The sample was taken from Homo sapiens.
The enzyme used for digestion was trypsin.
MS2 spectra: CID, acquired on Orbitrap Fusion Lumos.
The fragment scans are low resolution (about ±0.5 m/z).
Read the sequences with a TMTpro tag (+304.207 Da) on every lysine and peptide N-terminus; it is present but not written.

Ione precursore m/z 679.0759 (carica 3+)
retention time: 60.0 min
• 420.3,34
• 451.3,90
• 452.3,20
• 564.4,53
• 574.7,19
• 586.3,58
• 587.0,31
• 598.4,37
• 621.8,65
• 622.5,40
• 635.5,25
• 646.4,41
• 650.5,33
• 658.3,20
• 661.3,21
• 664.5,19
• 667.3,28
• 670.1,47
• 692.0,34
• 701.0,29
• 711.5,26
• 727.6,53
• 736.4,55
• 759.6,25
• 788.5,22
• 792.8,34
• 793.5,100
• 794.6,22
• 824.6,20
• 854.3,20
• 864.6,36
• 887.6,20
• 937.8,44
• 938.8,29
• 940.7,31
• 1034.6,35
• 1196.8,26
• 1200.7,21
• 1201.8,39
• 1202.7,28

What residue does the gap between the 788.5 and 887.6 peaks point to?
Subtraction gives 99.1, which matches the residue mass of valine (V) (99.1).

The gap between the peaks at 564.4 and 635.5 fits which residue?
Observed 71.1, residue mass 71.0, matched to alanine (A).

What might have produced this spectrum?
ALGLEVFHAGTALK 0.99

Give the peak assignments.
793.5 [y5] | 451.3 [y1] | 621.8 [b9^2] | 586.3 [b8^2] | 736.4 [y4 or b12^2] | 564.4 [y2] | 864.6 [y6] | 1034.6 [b7] | 650.5 [b10^2] | 701.0 [b11^2] | 635.5 [y3] | 788.5 [b5] | 794.6 [y5 13C] | 452.3 [y1 13C] | 887.6 [b6] | 574.7 [y8^2]